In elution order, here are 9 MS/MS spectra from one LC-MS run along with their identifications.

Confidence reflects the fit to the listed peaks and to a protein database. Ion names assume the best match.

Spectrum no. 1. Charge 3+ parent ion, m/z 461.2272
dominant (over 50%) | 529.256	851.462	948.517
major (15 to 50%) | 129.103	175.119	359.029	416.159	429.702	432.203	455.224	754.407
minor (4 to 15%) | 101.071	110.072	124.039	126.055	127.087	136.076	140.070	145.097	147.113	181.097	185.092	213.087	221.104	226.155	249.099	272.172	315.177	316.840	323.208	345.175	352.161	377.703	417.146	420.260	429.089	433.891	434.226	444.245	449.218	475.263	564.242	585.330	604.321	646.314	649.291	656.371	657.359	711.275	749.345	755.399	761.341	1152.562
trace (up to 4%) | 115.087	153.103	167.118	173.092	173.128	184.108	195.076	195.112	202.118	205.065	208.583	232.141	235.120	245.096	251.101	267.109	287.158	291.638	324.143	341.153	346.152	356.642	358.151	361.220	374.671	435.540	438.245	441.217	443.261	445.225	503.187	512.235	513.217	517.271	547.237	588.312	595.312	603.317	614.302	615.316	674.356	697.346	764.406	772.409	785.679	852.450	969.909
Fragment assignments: y1 175.119, y3 432.203, y4 529.256, y5 657.359, y6 754.407, y6 2+ 377.703, y7 851.462, y8 948.517, y10 1152.562, y4-NH3 512.235, b2-NH3 213.087, b4-H2O 416.159, b4-NH3 417.146, b5-H2O 513.217, a1 101.071, a2 202.118, precursor-H2O 3+ 455.224, internal-PP-CO 167.118, internal-PP 195.112, internal-GM(ox) 205.065, internal-PK 226.155, internal-M(ox)P 245.096, internal-PPK 323.208, internal-PPPK 420.260
Peptide call: QTGM(ox)PPPKPPC(cam)R [0.99]
Chemical formula: C58H96N18O17S2
Calculated mass: 1380.6642 Da
Precursor mass error: -3.2 ppm
Matched intensity: 55%
Bonds covered: 8 of 11
Taxon: Drosophila melanogaster
Measured neutral mass: 1380.660 Da
Residues the ladder does not order: Q1-T2, G3-M4, P10-C11

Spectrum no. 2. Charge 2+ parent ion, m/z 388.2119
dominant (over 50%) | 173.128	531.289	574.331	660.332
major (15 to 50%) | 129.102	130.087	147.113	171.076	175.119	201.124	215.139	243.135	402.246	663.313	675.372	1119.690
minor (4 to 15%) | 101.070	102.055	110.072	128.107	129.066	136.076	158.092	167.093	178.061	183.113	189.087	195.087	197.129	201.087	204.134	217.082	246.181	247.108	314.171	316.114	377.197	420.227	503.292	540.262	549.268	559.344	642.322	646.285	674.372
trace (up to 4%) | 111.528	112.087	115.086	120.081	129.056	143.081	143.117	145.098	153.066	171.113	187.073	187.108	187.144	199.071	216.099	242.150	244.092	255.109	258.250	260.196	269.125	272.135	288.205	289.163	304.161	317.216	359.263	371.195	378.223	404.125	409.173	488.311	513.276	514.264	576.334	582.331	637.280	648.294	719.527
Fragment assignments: y1 147.113, y2 246.181, y3 359.263, y4 488.311, y5 559.344, y6 674.372, b2 217.082, y1-H2O 129.102, y1-NH3 130.087, b2-H2O 199.071, a2 189.087, immonium E 102.055
Peptide call: TDAELVK [0.90]
Chemical formula: C33H58N8O13
Calculated mass: 774.4123 Da
Precursor mass error: -4.0 ppm
Matched intensity: 16%
Bonds covered: 6 of 6
Taxon: Drosophila melanogaster
Measured neutral mass: 774.409 Da
Residues the ladder does not order: none

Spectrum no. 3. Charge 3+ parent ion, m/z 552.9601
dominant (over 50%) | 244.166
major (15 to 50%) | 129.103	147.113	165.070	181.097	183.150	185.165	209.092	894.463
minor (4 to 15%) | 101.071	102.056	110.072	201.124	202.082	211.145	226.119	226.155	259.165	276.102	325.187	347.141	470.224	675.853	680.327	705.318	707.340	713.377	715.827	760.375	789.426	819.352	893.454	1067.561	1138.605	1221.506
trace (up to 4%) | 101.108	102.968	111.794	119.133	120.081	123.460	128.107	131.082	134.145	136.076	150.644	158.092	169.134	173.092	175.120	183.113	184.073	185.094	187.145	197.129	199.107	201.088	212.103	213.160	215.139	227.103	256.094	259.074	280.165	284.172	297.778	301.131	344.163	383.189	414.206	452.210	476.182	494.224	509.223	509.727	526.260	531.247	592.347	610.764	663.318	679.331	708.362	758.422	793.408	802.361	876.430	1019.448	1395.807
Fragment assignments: y1 147.113, y2 244.166, b2 276.102, b3 347.141, b4 476.182, y1-H2O 129.103, y2-H2O 226.155, b2-CH4SO 212.103, b2-NH3 259.074, internal-PEKD 470.224, immonium Q 101.071, immonium K 101.108, immonium E 102.056
Peptide call: M(ox)QAELLNKPEKDPK [0.90]
Chemical formula: C71H121N19O24S
Calculated mass: 1655.8553 Da
Precursor mass error: +1.9 ppm
Matched intensity: 35%
Bonds covered: 5 of 13
Measured neutral mass: 1655.858 Da
Residues the ladder does not order: M1-Q2, L5-D12

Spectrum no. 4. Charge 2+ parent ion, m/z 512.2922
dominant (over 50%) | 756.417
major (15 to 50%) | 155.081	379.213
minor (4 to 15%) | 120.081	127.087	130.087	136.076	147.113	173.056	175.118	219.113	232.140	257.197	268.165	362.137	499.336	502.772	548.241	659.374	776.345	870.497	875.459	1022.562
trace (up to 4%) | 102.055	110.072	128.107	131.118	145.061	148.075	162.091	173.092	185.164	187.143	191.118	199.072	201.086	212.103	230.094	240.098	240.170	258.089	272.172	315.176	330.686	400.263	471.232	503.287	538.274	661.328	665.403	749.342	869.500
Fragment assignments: y1 175.118, y2 272.172, y3 400.263, y4 499.336, y6 756.417, y7 869.500, b2 155.081, b3 268.165, a2 127.087, a3 240.170, precursor-H2O 2+ 503.287, internal-PC(cam)-CO 230.094, internal-PC(cam) 258.089
Peptide call: GPLPC(cam)VKPR [0.99]
Chemical formula: C45H78N14O11S
Calculated mass: 1022.5695 Da
Precursor mass error: +0.3 ppm
Matched intensity: 52%
Bonds covered: 6 of 8
Taxon: Drosophila melanogaster
Measured neutral mass: 1022.570 Da
Residues the ladder does not order: G1-P2, P4-C5

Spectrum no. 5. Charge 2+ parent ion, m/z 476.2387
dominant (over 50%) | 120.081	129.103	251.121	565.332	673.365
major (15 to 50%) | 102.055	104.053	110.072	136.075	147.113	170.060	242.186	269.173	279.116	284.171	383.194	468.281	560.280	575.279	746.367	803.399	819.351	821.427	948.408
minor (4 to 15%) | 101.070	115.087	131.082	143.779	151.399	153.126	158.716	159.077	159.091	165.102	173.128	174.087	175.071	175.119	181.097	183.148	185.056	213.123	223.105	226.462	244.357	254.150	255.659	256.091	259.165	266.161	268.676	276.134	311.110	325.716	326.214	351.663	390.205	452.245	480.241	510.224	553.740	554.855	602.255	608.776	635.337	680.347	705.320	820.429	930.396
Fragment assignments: y1 175.119, y4 560.280, y5 673.365, y6 820.429, b2 279.116, y6-NH3 803.399, a2 251.121, internal-FIE 390.205, immonium Q 101.070, immonium E 102.055, immonium M 104.053, immonium F 120.081
Peptide call: MFIEQQR [0.95]
Chemical formula: C41H66N12O12S
Calculated mass: 950.4644 Da
Precursor mass error: -1.6 ppm
Matched intensity: 32%
Bonds covered: 4 of 6
Measured neutral mass: 950.463 Da
Residues the ladder does not order: E4-Q6
Likely interfering peptide: LKEPPINSAENEEYHK (4+, m/z 475.24): y1 147.113, b2 242.186, y2 284.171, b4 468.281, b5 565.332, y5 705.320, y7 948.408

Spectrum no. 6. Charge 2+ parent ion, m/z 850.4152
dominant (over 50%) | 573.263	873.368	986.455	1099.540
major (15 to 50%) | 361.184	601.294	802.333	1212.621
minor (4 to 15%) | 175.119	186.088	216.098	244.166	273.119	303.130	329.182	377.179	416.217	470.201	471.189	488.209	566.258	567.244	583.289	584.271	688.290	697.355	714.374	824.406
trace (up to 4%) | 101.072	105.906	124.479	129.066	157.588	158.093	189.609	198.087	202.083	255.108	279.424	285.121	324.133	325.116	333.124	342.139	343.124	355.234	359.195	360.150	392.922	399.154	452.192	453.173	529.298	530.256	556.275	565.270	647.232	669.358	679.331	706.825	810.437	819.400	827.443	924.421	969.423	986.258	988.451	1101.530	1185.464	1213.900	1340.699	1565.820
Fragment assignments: y1 175.119, y3 361.184, y5 573.263, y6 688.290, y7 802.333, y8 873.368, y9 986.455, y10 1099.540, y11 1212.621, b2 186.088, b3 273.119, b4 360.150, b5 488.209, b6 601.294, b7 714.374, y9-NH3 969.423, b3-H2O 255.108, b4-H2O 342.139, b4-NH3 343.124, b5-H2O 470.201, b5-NH3 471.189, b6-H2O 583.289, b6-NH3 584.271, b7-NH3 697.355, b8-NH3 810.437, a2 158.093, internal-SQ-H2O 198.087, internal-NS 202.083, internal-SQ 216.098, internal-SSQ-H2O 285.121, internal-SSQ 303.130, internal-SQI 329.182, internal-QII 355.234, internal-DPDA 399.154, internal-SSQI 416.217, immonium Q 101.072
Peptide call: ANSSQIILANDPDADR [0.99]
Chemical formula: C69H114N22O28
Calculated mass: 1698.8173 Da
Precursor mass error: -0.8 ppm
Matched intensity: 86%
Bonds covered: 12 of 15
Taxon: Drosophila melanogaster
Measured neutral mass: 1698.816 Da
Residues the ladder does not order: A1-N2, P12-D13, A14-D15

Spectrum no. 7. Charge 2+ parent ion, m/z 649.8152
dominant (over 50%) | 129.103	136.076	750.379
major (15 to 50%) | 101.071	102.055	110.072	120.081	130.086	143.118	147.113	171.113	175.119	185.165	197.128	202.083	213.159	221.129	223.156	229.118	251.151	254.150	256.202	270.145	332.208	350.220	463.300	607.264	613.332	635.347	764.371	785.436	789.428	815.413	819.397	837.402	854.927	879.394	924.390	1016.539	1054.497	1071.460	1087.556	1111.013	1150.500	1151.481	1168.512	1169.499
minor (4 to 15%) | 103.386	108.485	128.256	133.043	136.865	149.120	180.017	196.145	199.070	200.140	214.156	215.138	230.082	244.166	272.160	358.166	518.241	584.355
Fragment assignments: b2 251.151, b3 350.220, b4 463.300, b6 635.347, b7 750.379, b8 837.402, y2-NH3 229.118, b3-H2O 332.208, b8-H2O 819.397, b10-H2O 2+ 518.241, b11-NH3 1150.500, a2 223.156, immonium E 102.055, immonium H 110.072
Peptide call: HIVLGDDSESNI [0.98]
Chemical formula: C54H87N15O22
Calculated mass: 1297.6150 Da
Precursor mass error: +0.6 ppm
Matched intensity: 26%
Bonds covered: 6 of 11
Taxon: Drosophila melanogaster
Measured neutral mass: 1297.616 Da
Residues the ladder does not order: H1-I2, G5-D6, E9-I12

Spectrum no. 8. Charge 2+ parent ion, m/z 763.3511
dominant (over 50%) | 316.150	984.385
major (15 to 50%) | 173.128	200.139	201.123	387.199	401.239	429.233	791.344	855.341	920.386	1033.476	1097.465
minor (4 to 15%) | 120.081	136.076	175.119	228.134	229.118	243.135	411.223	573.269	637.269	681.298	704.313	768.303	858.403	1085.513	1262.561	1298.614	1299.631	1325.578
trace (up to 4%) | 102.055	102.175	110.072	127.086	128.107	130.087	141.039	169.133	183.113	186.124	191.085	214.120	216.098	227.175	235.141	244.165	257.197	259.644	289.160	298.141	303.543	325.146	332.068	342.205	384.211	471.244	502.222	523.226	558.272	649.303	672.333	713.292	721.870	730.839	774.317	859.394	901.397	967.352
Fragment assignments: y1 175.119, y2 289.160, y4 523.226, y5 637.269, y6 768.303, y7 855.341, y8 984.385, y9 1097.465, y11 1325.578, b2 201.123, b3 316.150, b4 429.233, y5-CH4SO 573.269, y6-CH4SO 704.313, y7-CH4SO 791.344, y8-CH4SO 920.386, y8-NH3 967.352, b2-H2O 183.113, b3-H2O 298.141, b4-H2O 411.223, a2 173.128, a4 401.239, internal-II 227.175, internal-ID 229.118, internal-IE 243.135, internal-DIIE 471.244, immonium E 102.055
Peptide call: SIDIIESMNSM(ox)NR [0.99]
Chemical formula: C60H104N18O24S2
Calculated mass: 1524.6912 Da
Precursor mass error: -2.3 ppm
Matched intensity: 72%
Bonds covered: 10 of 12
Taxon: Drosophila melanogaster
Measured neutral mass: 1524.688 Da
Residues the ladder does not order: S1-I2, S10-M11

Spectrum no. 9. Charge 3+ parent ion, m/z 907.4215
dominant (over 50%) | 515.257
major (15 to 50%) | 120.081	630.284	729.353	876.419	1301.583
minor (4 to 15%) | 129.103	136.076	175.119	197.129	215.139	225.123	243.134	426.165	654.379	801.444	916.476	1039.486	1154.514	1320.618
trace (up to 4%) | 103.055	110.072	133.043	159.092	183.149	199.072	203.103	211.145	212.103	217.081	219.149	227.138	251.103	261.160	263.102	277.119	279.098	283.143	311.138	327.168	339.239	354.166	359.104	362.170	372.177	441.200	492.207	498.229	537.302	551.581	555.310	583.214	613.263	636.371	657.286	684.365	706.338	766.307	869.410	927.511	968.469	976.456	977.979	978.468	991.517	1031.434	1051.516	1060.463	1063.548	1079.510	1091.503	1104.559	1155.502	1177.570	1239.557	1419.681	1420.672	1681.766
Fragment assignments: y1 175.119, y4 515.257, y5 630.284, y6 729.353, y7 876.419, y8 1039.486, y9 1154.514, y10 1301.583, y16 2+ 977.979, y17 2+ 1051.516, y20 2+ 1239.557, b2 243.134, b3 372.177, b6 766.307, b8 976.456, b11 1320.618, b12 1419.681, b14 1681.766, y4-NH3 498.229, y5-NH3 613.263, b2-H2O 225.123, b3-H2O 354.166, b4-H2O 441.200, a2 215.139, internal-PI-CO 183.149, internal-ES-H2O 199.072, internal-PI 211.145, internal-PN 212.103, internal-ES 217.081, internal-DY-CO 251.103, internal-FD 263.102, internal-DY 279.098, internal-YF-CO 283.143, internal-YF 311.138, internal-PIK 339.239, internal-VFD 362.170, internal-FDY 426.165, internal-PIKDTV 654.379, immonium F 120.081, immonium C(cam) 133.043, immonium Y 136.076, b12 13C 1420.672
Peptide call: ELESC(cam)FPIKDTVFDYFVDPNER [0.99]
Chemical formula: C123H178N28O40S
Calculated mass: 2719.2476 Da
Precursor mass error: -1.8 ppm
Matched intensity: 83%
Bonds covered: 14 of 21
Measured neutral mass: 2719.243 Da
Residues the ladder does not order: E1-L2, S4-C5, P7-I8, K9-T11, P19-E21

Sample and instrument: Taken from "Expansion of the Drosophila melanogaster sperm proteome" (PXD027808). Origin (species): Drosophila melanogaster. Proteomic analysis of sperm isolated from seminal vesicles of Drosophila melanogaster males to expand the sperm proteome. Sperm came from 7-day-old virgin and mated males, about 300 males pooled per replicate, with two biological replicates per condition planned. Sample details: strain: w1118; material: sperm from seminal vesicles; time: 7 days old; medium: cornmeal medium. enzyme=trypsin. The instrument was Q Exactive.